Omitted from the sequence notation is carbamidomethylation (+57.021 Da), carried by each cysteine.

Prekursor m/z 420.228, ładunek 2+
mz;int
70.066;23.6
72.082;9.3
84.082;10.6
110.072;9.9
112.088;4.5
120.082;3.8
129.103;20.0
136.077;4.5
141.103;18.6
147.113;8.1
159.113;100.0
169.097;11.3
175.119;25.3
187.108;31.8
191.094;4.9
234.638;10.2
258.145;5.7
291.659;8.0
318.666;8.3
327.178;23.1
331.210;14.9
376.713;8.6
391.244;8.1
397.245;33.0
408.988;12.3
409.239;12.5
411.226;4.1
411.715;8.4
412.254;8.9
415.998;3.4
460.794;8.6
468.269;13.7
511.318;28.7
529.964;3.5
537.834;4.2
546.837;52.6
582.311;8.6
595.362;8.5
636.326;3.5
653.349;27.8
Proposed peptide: SVANHGVR
Estimated confidence: near certain
PTMs: none; Theoretical neutral mass: 838.4409 Da; Matched intensity: 55%; Precursor neutral mass: 838.441 Da; Residues the ladder does not order: G6-V7
Annotation: imm V at 72.082; imm H at 110.072; imm R-NH3 at 112.088; a(2) at 159.113; b(2)-H2O at 169.097; y(1) at 175.119; b(2) at 187.108; y(4)++ at 234.638; b(3) at 258.145; y(5)++ at 291.659; y(6)-NH3++ at 318.666; y(6)++ at 327.178; y(3) at 331.210; y(7)++ at 376.713; precursor-H2O++ at 411.226; precursor-NH3++ at 411.715; y(4) at 468.269; y(5) at 582.311; y(6)-NH3 at 636.326; y(6) at 653.349

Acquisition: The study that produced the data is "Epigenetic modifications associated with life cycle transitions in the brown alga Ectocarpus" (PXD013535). In terms of species, the sample is from Ectocarpus siliculosus. The sample: strain: Ec32; material: histones from isolated nuclei; extract: acid-extracted histones, SDS-PAGE gel band, protease digest. Digestion protease: trypsin. The instrument in this experiment was Q Exactive HF-X; ions were fragmented by HCD.